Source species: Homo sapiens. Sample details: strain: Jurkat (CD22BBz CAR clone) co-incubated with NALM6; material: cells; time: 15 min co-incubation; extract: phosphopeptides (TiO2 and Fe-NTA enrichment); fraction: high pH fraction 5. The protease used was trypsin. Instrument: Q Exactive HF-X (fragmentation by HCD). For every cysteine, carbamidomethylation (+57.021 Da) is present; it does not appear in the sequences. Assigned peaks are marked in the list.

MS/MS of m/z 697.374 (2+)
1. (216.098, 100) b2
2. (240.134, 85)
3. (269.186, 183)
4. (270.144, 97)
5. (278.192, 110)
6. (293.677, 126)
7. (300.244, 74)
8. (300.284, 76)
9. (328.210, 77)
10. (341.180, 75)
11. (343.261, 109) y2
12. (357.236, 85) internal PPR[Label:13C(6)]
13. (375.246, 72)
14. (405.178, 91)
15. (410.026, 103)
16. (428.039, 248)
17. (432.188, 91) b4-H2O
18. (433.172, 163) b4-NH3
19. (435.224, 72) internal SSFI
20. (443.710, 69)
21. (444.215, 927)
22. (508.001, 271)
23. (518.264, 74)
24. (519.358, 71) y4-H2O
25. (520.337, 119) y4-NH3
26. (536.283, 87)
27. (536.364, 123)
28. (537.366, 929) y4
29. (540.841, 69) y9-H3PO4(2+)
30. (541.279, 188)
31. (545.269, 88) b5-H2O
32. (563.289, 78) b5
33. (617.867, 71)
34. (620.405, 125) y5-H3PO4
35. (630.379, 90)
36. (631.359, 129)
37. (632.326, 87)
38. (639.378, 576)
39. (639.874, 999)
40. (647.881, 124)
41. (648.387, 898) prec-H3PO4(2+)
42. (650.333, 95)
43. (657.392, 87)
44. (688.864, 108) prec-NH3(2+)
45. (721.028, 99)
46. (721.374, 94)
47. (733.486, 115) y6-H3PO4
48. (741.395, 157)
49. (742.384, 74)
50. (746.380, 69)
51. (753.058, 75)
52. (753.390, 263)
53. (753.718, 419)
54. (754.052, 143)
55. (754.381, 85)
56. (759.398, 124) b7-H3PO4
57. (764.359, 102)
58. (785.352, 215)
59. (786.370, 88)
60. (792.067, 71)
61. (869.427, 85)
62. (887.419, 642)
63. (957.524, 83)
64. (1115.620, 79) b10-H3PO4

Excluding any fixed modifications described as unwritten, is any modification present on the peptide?
Yes, the peptide bears phosphorylation on T7, a heavy SILAC label on R10 and a heavy SILAC label on R11.

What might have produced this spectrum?
QSSFILT[Phospho]PPR[Label:13C(6)]R[Label:13C(6)], 99%

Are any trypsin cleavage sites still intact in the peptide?
No missed sites.